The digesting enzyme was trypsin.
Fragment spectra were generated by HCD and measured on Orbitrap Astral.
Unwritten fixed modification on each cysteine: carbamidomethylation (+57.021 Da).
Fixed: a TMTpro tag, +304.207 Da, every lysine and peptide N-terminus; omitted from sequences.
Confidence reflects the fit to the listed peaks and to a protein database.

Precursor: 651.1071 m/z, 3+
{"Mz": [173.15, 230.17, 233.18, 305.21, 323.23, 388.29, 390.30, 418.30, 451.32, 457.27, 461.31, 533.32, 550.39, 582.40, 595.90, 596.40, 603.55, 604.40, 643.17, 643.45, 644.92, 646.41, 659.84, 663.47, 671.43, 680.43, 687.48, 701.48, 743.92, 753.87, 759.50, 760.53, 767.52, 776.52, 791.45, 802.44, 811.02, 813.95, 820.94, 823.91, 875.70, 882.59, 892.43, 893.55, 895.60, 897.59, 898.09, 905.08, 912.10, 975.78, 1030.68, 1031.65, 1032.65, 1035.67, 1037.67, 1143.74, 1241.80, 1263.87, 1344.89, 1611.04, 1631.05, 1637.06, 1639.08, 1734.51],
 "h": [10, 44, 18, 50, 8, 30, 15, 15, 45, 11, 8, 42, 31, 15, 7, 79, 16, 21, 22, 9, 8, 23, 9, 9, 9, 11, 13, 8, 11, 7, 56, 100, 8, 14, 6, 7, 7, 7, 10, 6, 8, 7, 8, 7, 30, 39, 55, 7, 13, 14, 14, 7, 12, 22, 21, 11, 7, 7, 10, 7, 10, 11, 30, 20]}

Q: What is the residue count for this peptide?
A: 9 residues in total.

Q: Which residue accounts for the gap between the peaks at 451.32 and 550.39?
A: The gap comes to 99.07. The residue that fits is valine (V), residue mass 99.07.

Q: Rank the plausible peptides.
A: LDLLKPIVK, probability 99%

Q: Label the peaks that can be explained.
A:
- whole tag, 305.21
- a(1), 390.30
- b(1), 418.30
- y(1), 451.32
- b(2), 533.32
- y(2), 550.39
- b(5)++, 596.40
- b(6)++, 644.92
- b(3), 646.41
- y(3), 663.47
- b(4), 759.50
- y(4), 760.53
- y(8)++, 767.52

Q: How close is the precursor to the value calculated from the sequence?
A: We calculate m/z 651.1094, so the error is -3.5 ppm.